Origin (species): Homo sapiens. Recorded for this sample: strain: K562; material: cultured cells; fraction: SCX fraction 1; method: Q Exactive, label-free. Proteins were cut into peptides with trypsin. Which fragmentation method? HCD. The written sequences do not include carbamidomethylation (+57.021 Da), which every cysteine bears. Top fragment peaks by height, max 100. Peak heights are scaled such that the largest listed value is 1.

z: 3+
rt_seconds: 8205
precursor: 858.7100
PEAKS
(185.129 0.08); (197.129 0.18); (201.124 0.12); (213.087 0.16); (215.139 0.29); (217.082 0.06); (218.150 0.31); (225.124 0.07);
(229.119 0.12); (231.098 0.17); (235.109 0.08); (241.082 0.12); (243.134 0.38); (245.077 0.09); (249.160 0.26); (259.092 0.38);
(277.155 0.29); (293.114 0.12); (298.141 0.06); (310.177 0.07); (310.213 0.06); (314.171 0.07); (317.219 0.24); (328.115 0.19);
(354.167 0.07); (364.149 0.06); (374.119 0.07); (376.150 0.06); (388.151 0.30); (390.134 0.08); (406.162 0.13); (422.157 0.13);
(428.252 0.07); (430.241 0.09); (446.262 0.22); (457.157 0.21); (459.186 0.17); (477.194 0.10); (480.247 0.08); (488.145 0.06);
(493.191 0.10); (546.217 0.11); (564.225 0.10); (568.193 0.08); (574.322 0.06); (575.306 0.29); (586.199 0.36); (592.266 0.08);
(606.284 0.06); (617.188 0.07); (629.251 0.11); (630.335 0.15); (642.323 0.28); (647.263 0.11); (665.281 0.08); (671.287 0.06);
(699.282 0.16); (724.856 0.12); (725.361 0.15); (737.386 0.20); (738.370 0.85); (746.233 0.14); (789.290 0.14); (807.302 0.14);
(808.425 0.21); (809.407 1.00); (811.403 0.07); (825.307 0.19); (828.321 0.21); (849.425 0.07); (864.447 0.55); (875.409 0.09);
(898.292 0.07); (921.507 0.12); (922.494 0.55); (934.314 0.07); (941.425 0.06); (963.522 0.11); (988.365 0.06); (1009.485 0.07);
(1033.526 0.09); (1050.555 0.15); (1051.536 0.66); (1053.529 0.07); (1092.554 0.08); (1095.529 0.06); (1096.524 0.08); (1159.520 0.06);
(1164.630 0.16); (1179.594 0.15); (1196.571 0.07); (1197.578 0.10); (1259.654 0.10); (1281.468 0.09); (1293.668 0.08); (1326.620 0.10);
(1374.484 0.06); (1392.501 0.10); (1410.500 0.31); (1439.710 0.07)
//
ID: EEFASTCPDDEEIELAYEQ[Deamidated]VAK [almost certain, 99%]
Modifications: deamidation on Q19
Precursor mass error: +3.1 ppm
Matched intensity: 64%
Protein match: Chloride intracellular channel protein 1 (CLIC1, O00299)
Taxon: Homo sapiens
Measured neutral mass: 2573.108 Da
Stretches of unproven order: P8-E11, A21-K22
Explained peaks: 185.129 [internal LA]; 201.124 [y2-NH3+]; 213.087 [internal PD]; 215.139 [internal EI-CO]; 217.082 [internal DE-CO]; 218.150 [y2+]; 225.124 [internal EI-H2O]; 229.119 [internal Q[Deamidated]V]; 231.098 [a2+]; 235.109 [internal AY]; 241.082 [b2-H2O+]; 243.134 [internal EI]; 245.077 [internal DE]; 259.092 [b2+]; 293.114 [internal YE]; 314.171 [internal ELA]; 317.219 [y3+]; 328.115 [internal PDD]; 364.149 [internal AYE]; 374.119 [internal DEE]; 388.151 [b3-H2O+]; 406.162 [b3+]; 422.157 [internal YEQ[Deamidated]]; 428.252 [y4-H2O+]; 446.262 [y4+]; 457.157 [internal PDDE]; 459.186 [b4-H2O+]; 477.194 [b4+]; 488.145 [internal CPDD]; 493.191 [internal AYEQ[Deamidated]]; 546.217 [b5-H2O+]; 564.225 [b5+]; 575.306 [y5+]; 586.199 [internal PDDEE]; 647.263 [b6-H2O+]; 665.281 [b6+]; 699.282 [internal PDDEEI]; 738.370 [y6+]; 807.302 [b7-H2O+]; 809.407 [y7+]; 825.307 [b7+]; 875.409 [y15++]; 922.494 [y8+]; 1033.526 [y9-H2O+]; 1051.536 [y9+]; 1164.630 [y10+]; 1281.468 [b11+]; 1293.668 [y11+]; 1392.501 [b12-H2O+]; 1410.500 [b12+]